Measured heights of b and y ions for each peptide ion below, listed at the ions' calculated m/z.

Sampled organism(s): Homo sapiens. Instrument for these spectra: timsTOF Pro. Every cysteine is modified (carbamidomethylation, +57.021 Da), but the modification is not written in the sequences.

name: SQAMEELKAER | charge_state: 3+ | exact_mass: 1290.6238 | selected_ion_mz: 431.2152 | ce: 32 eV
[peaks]
mz=375.20 int=78 = y3
mz=503.29 int=100 = y4
mz=616.38 int=34 = y5
mz=745.42 int=85 = y6
mz=874.46 int=53 = y7
mz=1005.50 int=55 = y8

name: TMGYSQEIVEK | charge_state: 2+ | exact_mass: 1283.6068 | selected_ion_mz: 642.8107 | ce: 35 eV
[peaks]
mz=233.10 int=100 = b2
mz=276.16 int=33 = y2
mz=290.12 int=58 = b3
mz=488.31 int=45 = y4
mz=617.35 int=80 = y5
mz=745.41 int=16 = y6
mz=832.44 int=78 = y7
mz=995.50 int=30 = y8
mz=1052.53 int=70 = y9
mz=1183.57 int=42 = y10

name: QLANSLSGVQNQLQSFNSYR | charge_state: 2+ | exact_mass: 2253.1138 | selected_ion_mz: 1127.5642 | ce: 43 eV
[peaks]
mz=338.18 int=81 = y2
mz=425.21 int=59 = y3
mz=427.23 int=71 = b4
mz=514.26 int=72 = b5
mz=539.26 int=100 = y4
mz=627.35 int=50 = b6
mz=686.33 int=64 = y5
mz=714.38 int=57 = b7
mz=773.36 int=84 = y6
mz=870.47 int=57 = b9
mz=901.42 int=8 = y7
mz=1014.50 int=59 = y8
mz=1256.60 int=53 = y10

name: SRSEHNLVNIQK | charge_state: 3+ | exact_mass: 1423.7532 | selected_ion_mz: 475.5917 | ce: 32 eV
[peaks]
mz=356.16 int=83 = b6^2+
mz=388.26 int=100 = y3
mz=412.70 int=74 = b7^2+
mz=460.22 int=78 = b4
mz=597.27 int=47 = b5
mz=601.37 int=55 = y5
mz=711.32 int=39 = b6
mz=824.40 int=21 = b7
mz=1037.51 int=38 = b9

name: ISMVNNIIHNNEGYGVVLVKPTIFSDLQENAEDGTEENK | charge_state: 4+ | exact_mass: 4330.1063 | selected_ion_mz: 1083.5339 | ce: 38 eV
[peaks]
mz=519.24 int=96 = y4
mz=620.29 int=35 = y5
mz=677.31 int=60 = y6
mz=792.34 int=41 = y7
mz=800.38 int=75 = b14^2+
mz=828.89 int=98 = b15^2+
mz=878.43 int=85 = b16^2+
mz=921.38 int=35 = y8
mz=1034.04 int=100 = b19^2+
mz=1327.21 int=83 = b24^2+